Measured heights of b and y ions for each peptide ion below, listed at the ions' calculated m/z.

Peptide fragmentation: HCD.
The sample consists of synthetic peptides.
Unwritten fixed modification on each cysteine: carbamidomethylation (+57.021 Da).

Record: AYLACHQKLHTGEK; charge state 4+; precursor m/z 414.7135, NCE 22
235.108 8 b2
348.192 1 b3
413.208 3 y10^3+
436.887 18 y11^3+
474.582 100 y12^3+
528.937 19 y13^3+
539.294 3 y9^2+
619.309 6 y10^2+
654.828 9 y11^2+
711.370 1 y12^2+

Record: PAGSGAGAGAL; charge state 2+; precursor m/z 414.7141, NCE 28
132.102 100 y1
169.097 4 b2
203.139 26 y2
226.119 7 b3
260.160 6 y3
313.151 7 b4
331.198 2 y4
370.172 5 b5
388.219 2 y5
441.209 12 b6
498.231 23 b7
569.268 10 b8
626.289 54 b9
697.326 26 b10

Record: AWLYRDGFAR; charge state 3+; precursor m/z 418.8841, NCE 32
175.119 21 y1
246.156 1 y2
258.124 17 b2
283.140 2 y5^2+
361.191 3 y6^2+
442.722 27 y7^2+
450.246 24 y4
499.264 100 y8^2+
565.273 12 y5
592.304 18 y9^2+

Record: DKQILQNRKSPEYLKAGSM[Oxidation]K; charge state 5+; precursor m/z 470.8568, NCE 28
147.113 12 y1
244.129 25 b2
255.123 25 y5^2+
372.188 25 b3
380.530 50 y10^3+
404.567 12 b10^3+
438.202 25 y4
457.244 38 y8^2+
479.932 12 b12^3+
485.272 62 b4
509.239 50 y5
534.286 12 b13^3+
542.287 25 y14^3+
570.292 25 y10^2+
571.981 12 b14^3+
584.974 100 y15^3+
606.346 12 b10^2+
622.668 38 y16^3+
637.334 12 y6

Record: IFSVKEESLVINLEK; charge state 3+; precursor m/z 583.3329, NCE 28
147.113 5 y1
261.160 21 b2
276.155 5 y2
308.687 2 y5^2+
348.192 2 b3
358.221 4 y6^2+
389.239 5 y3
414.763 1 y7^2+
460.740 2 b8^2+
503.282 23 y4
517.282 1 b9^2+
566.816 1 b10^2+
616.366 45 y5
651.369 24 y11^2+
700.903 8 y12^2+
715.435 35 y6
744.419 100 y13^2+
817.954 60 y14^2+
828.519 6 y7
833.440 2 b7
915.551 6 y8
920.472 13 b8
1033.556 11 b9
1044.594 6 y9
1132.625 3 b10
1173.636 9 y10
1301.731 2 y11

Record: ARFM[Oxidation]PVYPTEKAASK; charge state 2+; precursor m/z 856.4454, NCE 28
147.113 13 y1
228.146 12 b2
234.145 41 y2
305.182 45 y3
376.219 70 y4
441.221 9 b7^2+
504.314 33 y5
522.249 17 b4
619.302 9 b5
633.357 10 y6
669.342 8 y12^2+
704.358 59 b12^2+
718.370 33 b6
739.877 67 b13^2+
742.876 6 y13^2+
783.393 19 b14^2+
831.457 41 y8
881.434 100 b7
994.520 10 y9
1079.534 14 b9
1190.642 12 y11
1208.577 35 b10
1336.672 16 b11
1337.677 16 y12
1407.709 12 b12

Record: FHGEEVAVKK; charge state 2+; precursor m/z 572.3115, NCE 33
147.113 22 y1
275.208 26 y2
285.135 100 b2
342.156 7 b3
374.276 6 y3
445.313 7 y4
471.199 5 b4
498.777 67 y9^2+
544.382 4 y5
600.241 5 b5
673.424 4 y6
699.310 9 b6
770.347 19 b7
802.467 4 y7
859.488 74 y8
869.415 20 b8
996.547 2 y9
997.510 3 b9

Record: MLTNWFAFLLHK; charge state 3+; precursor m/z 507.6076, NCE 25
147.113 7 y1
245.132 17 b2
284.172 10 y2
329.208 6 y5^2+
346.180 1 b3
364.726 6 y6^2+
397.256 10 y3
438.261 2 y7^2+
510.340 13 y4
531.300 10 y8^2+
588.322 15 y9^2+
638.846 100 y10^2+
646.302 10 b5
657.408 26 y5
695.388 54 y11^2+
728.445 44 y6
875.514 23 y7
1061.593 14 y8
1175.636 2 y9

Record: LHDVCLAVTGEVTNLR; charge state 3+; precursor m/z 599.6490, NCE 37
175.119 36 y1
251.150 30 b2
252.150 4 y4^2+
288.203 16 y2
313.142 9 b5^2+
366.177 29 b3
369.684 12 b6^2+
402.246 17 y3
405.202 6 b7^2+
465.246 23 b4
503.294 60 y4
505.260 4 b9^2+
598.292 3 b11^2+
602.362 66 y5
625.276 67 b5
731.405 32 y6
738.360 48 b6
788.426 100 y7
809.397 70 b7
889.474 94 y8
908.466 14 b8
988.542 25 y9
1059.579 6 y10